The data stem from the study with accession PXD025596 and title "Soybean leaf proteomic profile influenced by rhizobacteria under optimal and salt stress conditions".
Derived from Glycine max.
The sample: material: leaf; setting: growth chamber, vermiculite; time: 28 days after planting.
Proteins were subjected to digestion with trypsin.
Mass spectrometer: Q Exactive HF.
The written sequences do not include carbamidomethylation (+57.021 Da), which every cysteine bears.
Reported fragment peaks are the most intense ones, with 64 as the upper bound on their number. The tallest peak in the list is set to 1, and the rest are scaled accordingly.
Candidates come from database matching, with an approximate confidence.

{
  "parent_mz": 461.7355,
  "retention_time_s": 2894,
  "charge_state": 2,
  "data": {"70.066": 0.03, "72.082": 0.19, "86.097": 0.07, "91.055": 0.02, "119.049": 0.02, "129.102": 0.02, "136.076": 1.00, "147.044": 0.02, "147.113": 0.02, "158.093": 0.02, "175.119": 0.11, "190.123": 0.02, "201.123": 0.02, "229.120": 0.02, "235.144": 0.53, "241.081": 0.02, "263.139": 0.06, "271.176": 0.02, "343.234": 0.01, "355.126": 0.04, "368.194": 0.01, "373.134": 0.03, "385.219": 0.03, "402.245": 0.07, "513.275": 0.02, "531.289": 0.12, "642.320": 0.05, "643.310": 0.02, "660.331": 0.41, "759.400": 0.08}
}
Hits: {"YVEENLR": "99%"}
Chemical formula: C40H63N11O14; Precursor error: +0.9 ppm; Bonds covered: 5 of 6; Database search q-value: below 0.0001
Assigned peaks: y1 175.119, y3 402.245, y4 531.289, y5 660.331, y6 759.400, b2 263.139, y1-NH3 158.093, y2-NH3 271.176, y3-NH3 385.219, y4-H2O 513.275, y5-H2O 642.320, y5-NH3 643.310, a2 235.144, internal-VE-CO 201.123, internal-VE 229.120, internal-EEN-H2O 355.126, internal-EEN 373.134, imm(V) 72.082, imm(L/I) 86.097, imm(Y) 136.076